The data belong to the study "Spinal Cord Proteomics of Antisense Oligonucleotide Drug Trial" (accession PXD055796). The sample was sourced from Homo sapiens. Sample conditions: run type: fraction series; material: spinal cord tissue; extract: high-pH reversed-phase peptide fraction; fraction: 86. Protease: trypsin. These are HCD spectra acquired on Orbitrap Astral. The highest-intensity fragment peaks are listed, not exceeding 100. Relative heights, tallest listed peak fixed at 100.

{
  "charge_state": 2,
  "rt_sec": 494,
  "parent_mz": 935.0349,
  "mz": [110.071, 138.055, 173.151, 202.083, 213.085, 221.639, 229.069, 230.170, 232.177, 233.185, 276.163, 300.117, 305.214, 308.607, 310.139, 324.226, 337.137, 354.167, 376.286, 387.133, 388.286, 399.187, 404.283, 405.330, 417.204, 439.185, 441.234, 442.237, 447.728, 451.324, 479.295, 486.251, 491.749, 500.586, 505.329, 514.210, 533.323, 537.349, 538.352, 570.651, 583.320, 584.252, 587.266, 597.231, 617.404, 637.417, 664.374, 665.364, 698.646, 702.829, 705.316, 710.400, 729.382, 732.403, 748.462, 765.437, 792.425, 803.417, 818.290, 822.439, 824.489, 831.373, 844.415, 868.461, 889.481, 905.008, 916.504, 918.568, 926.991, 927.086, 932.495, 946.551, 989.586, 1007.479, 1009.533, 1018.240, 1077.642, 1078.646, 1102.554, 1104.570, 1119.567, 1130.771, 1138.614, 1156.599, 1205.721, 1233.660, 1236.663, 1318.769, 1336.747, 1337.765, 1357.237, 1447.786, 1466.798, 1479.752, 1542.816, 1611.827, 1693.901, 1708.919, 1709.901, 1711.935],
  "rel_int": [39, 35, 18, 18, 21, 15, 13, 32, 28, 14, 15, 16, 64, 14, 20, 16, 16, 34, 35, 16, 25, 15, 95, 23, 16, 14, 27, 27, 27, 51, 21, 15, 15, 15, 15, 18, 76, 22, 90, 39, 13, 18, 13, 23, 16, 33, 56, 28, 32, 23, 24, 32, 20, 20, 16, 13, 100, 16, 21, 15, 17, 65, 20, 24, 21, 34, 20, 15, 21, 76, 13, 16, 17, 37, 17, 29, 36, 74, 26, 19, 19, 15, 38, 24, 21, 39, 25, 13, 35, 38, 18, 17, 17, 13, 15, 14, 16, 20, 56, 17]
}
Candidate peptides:
  (tmtpro)-VEMQPTELVSK(tmtpro) (0.99)
Explained intensity: 30%; Backbone bonds with an ion: 9 of 10; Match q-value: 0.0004; Protein: Band 4.1-like protein 2 (EPB41L2, O43491); Protein positions: 161-171; Stretches of unproven order: T6-E7
Annotated peaks: y1 451.324 | y2 538.352 | y3 637.417 | y7 1077.642 | y8 1205.721 | y9 1336.747 | b1 404.283 | b2 533.323 | b3 664.374 | b4 792.425 | b5 889.481 | b7 1119.567 | y10-H2O 1447.786 | b7-NH3 1102.554 | a1 376.286 | a2 505.329 | internal-PTEL 441.234 | whole tag 305.214